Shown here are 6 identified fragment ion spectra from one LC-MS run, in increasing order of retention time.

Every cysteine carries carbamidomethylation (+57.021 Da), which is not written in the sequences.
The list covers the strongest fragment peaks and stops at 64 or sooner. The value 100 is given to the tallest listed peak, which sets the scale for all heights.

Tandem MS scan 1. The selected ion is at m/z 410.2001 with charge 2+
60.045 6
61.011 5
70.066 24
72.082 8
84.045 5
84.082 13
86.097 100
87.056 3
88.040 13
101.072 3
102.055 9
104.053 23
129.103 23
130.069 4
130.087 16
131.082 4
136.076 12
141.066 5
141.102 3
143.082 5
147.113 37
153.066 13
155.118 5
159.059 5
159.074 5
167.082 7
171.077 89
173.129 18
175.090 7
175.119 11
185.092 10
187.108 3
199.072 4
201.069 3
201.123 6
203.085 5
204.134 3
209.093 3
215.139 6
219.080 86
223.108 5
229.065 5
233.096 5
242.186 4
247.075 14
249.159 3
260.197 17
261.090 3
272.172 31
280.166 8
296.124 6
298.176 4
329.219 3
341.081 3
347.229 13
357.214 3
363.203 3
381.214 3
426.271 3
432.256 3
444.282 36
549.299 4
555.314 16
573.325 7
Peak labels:
y1 147.113
y2 260.197
y3 347.229
y4 444.282
y5 573.325
b2 247.075
y1-18 129.103
y1-17 130.087
y2-18 242.186
y3-18 329.219
y4-18 426.271
y5-18 555.314
b2-18 229.065
a1 88.040
a2 219.080
int. PS-18 167.082
int. SI-28 173.129
int. PS 185.092
int. SI 201.123
int. ME-28 233.096
int. ME 261.090
int. PSI-18 280.166
int. PSI 298.176
imm S 60.045
imm P 70.066
imm E-18 84.045
imm K-17 84.082
imm L/I 86.097
imm E 102.055
imm M 104.053
Best match: DMEPSIK, very strong
Modified residues: none; Molecular formula: C34H58N8O13S; Theoretical neutral mass: 818.3844 Da; Species: Felis catus; Residues the ladder does not order: D1-M2

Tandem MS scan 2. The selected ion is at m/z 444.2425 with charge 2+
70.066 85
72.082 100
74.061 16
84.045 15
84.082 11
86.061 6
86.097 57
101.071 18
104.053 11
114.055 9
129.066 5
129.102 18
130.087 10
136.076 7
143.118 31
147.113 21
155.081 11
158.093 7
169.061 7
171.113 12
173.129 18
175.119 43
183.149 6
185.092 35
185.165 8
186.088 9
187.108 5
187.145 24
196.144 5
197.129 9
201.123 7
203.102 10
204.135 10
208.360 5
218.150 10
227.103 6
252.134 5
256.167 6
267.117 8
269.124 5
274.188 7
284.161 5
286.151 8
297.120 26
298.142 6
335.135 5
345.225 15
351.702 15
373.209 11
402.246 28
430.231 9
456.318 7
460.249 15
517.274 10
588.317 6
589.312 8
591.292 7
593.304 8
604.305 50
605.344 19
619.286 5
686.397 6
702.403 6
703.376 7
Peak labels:
y1 175.119
y3 402.246
y4 517.274
y5 604.305
y6 703.376
b1 114.055
b2 185.092
b3 284.161
y1-17 158.093
y2-17 286.151
a1 86.061
a3 256.167
imm V 72.082
imm Q-17 84.045
imm Q 101.071
Best match: (+42.01)-AAVSDVQR, strong
Modified residues: acetylation on the N-terminus; Molecular formula: C36H62N12O14; Theoretical neutral mass: 886.4508 Da; Species: Felis catus; Residues the ladder does not order: V6-Q7

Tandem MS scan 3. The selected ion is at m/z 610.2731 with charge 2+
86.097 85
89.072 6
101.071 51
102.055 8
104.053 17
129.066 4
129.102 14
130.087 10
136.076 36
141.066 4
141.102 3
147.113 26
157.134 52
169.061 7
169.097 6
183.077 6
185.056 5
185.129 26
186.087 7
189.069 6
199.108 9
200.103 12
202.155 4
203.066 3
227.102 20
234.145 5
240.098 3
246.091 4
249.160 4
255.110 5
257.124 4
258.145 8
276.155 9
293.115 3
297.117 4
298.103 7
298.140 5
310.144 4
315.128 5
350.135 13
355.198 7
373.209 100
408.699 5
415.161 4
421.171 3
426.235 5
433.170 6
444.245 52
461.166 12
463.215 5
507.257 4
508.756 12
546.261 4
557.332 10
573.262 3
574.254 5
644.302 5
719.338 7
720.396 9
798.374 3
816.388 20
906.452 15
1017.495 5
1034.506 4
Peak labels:
y1 147.113
y4 507.257
y6 719.338
y7 816.388
y7^2 408.699
b2 189.069
b3 246.091
y1-18 129.102
y1-17 130.087
y7-18 798.374
imm M 104.053
Best match: MGGSAPPDSSWK, strong
Modified residues: none; Molecular formula: C52H78N14O18S; Theoretical neutral mass: 1218.5339 Da; Species: Felis catus; Residues the ladder does not order: M1-G2, S4-A5, P7-D8, S9-W11

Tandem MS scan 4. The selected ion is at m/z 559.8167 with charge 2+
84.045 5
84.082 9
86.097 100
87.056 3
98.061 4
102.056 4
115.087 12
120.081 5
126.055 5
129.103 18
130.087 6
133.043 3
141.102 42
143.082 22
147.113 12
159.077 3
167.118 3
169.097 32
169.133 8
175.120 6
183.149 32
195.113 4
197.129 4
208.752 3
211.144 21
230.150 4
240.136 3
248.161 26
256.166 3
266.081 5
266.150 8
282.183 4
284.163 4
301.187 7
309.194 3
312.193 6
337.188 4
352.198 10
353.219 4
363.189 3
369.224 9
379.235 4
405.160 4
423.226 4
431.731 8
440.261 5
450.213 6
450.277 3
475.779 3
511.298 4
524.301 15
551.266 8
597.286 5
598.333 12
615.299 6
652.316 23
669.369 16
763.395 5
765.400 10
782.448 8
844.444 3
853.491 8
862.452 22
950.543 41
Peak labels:
y1 175.120
y3 369.224
y4 440.261
y5 511.298
y6 598.333
y7 669.369
y8 782.448
y9 853.491
y10 950.543
y10^2 475.779
y11^2 524.301
b2 169.097
b3 266.150
b4 337.188
b5 450.277
y3-17 352.198
a2 141.102
a4 309.194
int. AS 159.077
int. PP-28 167.118
int. PP 195.113
int. AAP 240.136
int. PAL 282.183
int. PPAL 379.235
imm L/I 86.097
Best match: APPALASAAPPR, very strong
Modified residues: none; Molecular formula: C50H83N15O14; Theoretical neutral mass: 1117.6244 Da; Species: Felis catus; Residues the ladder does not order: none
Another precursor seems to contribute: AALPLTTSDTK, 2+, precursor 559.31. Ions: b2 143.082, y1 147.113, y2 248.161, b3 256.166, b4 353.219, y3 363.189, y5 551.266, y6 652.316, y7 765.400, y8 862.452

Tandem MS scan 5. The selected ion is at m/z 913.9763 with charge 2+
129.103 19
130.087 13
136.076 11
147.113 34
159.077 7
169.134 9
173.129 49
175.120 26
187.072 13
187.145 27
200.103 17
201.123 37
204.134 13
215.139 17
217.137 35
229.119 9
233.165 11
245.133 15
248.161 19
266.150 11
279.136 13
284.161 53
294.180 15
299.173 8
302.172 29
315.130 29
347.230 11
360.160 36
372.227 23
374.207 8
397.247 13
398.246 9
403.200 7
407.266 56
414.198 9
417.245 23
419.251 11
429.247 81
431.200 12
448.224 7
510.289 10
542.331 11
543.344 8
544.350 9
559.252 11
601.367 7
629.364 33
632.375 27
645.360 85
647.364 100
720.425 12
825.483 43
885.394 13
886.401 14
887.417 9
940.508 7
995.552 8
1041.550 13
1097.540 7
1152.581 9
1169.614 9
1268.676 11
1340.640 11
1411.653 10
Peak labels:
y1 147.113
y2 204.134
y4 372.227
y5 429.247
y6 542.331
y7 629.364
y9 825.483
y10 940.508
y11 1041.550
y12 1169.614
y13 1268.676
b2 245.133
b3 360.160
b4 431.200
b5 559.252
b8 887.417
y1-18 129.103
y1-17 130.087
y12-17 1152.581
a2 217.137
a4 403.200
int. PVS-18 266.150
int. PVS 284.161
int. AQV 299.173
int. DAQ 315.130
int. PVSI 397.247
int. DAQV 414.198
Best match: MLDAQVQTDPVSIGPAGK, very strong
Modified residues: none; Molecular formula: C78H131N21O27S; Theoretical neutral mass: 1825.9244 Da; Species: Felis catus; Residues the ladder does not order: M1-L2, P10-V11, P15-A16

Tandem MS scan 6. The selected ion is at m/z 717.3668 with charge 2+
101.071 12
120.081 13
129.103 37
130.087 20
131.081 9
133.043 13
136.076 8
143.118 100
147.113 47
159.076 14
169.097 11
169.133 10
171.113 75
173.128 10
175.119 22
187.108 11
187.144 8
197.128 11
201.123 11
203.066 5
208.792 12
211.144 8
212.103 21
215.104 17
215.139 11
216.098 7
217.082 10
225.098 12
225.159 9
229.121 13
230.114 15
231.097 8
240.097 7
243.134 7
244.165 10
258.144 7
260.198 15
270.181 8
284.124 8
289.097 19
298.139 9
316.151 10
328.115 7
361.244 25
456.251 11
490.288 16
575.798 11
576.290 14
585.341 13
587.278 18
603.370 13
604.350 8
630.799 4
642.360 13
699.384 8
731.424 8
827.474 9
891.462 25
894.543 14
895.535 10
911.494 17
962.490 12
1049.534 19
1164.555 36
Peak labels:
y1 147.113
y2 260.198
y3 361.244
y4 490.288
y5 603.370
y6 731.424
y7 891.462
y8 962.490
y9 1049.534
y10 1164.555
b2 171.113
b3 270.181
y1-18 129.103
y1-17 130.087
a2 143.118
int. SA-28 131.081
int. SA 159.076
int. VD-28 187.108
int. TL-28 187.144
int. TL-18 197.128
int. DS 203.066
int. VD 215.104
int. TL 215.139
int. ET 231.097
int. LE 243.134
int. CQ 289.097
imm Q 101.071
imm C(cam) 133.043
Best match: GLVDSACQLETLK, very strong
Modified residues: only the fixed ones; Molecular formula: C60H104N16O22S; Theoretical neutral mass: 1432.7232 Da; Species: Felis catus; Residues the ladder does not order: G1-L2

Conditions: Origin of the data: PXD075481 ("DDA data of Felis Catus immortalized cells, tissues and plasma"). The sample derives from Felis catus. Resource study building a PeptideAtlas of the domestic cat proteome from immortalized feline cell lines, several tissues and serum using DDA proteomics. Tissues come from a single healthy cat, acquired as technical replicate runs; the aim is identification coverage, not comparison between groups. Sample details: material: brain tissue; health: healthy. Proteolysis was carried out with trypsin. The instrument was Q Exactive HF, and the fragmentation method was HCD.